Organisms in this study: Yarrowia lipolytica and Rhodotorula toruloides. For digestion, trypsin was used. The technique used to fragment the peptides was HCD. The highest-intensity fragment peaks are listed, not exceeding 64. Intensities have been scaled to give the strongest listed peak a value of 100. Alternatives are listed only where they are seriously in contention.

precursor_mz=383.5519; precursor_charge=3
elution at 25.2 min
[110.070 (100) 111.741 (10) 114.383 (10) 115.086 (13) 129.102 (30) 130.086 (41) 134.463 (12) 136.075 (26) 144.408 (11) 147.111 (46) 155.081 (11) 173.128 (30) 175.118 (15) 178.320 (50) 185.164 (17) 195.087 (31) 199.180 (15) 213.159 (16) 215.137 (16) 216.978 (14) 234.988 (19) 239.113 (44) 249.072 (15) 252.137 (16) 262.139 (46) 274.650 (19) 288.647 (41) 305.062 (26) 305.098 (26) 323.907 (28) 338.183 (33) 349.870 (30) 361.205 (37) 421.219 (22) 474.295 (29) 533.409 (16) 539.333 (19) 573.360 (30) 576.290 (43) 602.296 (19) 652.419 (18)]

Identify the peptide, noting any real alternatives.
1) THSIHVIVDK | 0.99

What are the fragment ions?
y(1) (147.11) | y(2) (262.14) | y(3) (361.21) | y(4) (474.30) | y(5) (573.36) | y(9)^3 (349.87) | b(2) (239.11) | b(5) (576.29) | b(5)^2 (288.65) | b(6)^2 (338.18) | y(1)-H2O (129.10) | y(1)-NH3 (130.09) | b(4)-H2O (421.22) | internal VI-CO (185.16) | internal VI (213.16) | imm H (110.07)